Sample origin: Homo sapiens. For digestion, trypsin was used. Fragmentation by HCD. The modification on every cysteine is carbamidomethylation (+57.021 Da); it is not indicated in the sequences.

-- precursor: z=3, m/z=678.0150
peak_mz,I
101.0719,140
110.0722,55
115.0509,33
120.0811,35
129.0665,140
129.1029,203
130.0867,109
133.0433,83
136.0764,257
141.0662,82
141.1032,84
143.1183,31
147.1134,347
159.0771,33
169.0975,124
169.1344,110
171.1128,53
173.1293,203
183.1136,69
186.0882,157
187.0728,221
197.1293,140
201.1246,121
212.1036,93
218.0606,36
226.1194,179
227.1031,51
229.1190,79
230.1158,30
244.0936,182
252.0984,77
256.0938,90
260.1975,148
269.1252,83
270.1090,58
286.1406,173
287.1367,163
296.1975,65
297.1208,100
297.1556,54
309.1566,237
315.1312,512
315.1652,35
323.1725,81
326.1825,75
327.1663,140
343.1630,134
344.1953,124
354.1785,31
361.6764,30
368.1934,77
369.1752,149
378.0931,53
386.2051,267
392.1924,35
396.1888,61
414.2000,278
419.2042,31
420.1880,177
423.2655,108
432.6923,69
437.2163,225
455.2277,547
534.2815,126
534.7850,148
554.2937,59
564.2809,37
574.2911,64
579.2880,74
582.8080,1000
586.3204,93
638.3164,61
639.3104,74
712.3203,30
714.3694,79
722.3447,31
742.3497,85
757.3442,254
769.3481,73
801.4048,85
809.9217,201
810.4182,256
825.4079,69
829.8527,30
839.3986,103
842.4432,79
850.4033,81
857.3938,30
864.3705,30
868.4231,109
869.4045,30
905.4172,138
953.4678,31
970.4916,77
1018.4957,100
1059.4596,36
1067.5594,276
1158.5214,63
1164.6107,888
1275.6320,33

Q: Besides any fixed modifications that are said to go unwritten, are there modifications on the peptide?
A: No, there is none to report.

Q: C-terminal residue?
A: Lysine, written K.

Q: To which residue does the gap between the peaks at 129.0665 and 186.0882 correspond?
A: Delta = 57.0217; match: glycine (G) (residue mass 57.0215).

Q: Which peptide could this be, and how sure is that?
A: AGGEVPAGTQPPQQQYYLK (prob. 99%)

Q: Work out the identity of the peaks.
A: {"147.1134": "y_1 +K", "260.1975": "y_2 +L", "423.2655": "y_3 +Y", "586.3204": "y_4 +Y", "842.4432": "y_6 +QQ", "1067.5594": "y_8 +PQ", "534.2815": "y_8^2+", "1164.6107": "y_9 +P", "582.8080": "y_9^2+", "809.9217": "y_14^2+", "129.0665": "b_2 +AG", "186.0882": "b_3 +G", "315.1312": "b_4 +E", "414.2000": "b_5 +V", "639.3104": "b_8 +PAG", "868.4231": "b_10 +TQ", "129.1029": "y_1-18", "130.0867": "y_1-17", "953.4678": "y_7-17", "574.2911": "y_9-17^2+", "1275.6320": "y_10-17", "801.4048": "y_14-17^2+", "297.1208": "b_4-18", "396.1888": "b_5-18", "564.2809": "b_7-18", "722.3447": "b_9-18", "850.4033": "b_10-18", "101.0719": "a_2", "287.1367": "a_4", "386.2051": "a_5", "115.0509": "int. GG", "141.0662": "int. GT-18", "141.1032": "int. PA-28", "159.0771": "int. GT", "169.0975": "int. PA", "169.1344": "int. VP-28", "187.0728": "int. GE", "197.1293": "int. VP", "201.1246": "int. EV-28", "212.1036": "int. TQ-18", "226.1194": "int. QP", "229.1190": "int. EV", "230.1158": "int. TQ", "244.0936": "int. GGE", "286.1406": "int. GEV", "309.1566": "int. TQP-18", "323.1725": "int. QPP", "327.1663": "int. TQP", "343.1630": "int. GGEV", "354.1785": "int. PQQ", "420.1880": "int. QQY", "455.2277": "int. PAGTQ", "579.2880": "int. PPQQQ", "742.3497": "int. PPQQQY", "136.0764": "immonium Y", "534.7850": "y_8^2+ isotope", "810.4182": "y_14^2+ isotope"}

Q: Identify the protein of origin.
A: Protein LRATD1 (LRATD1, Q96KN4), residues 228 to 246.

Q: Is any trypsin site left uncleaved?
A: None were missed.

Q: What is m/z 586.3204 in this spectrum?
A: mz=586.3204; ion=y_4; description=the last 4 residues (YYLK), charge 1+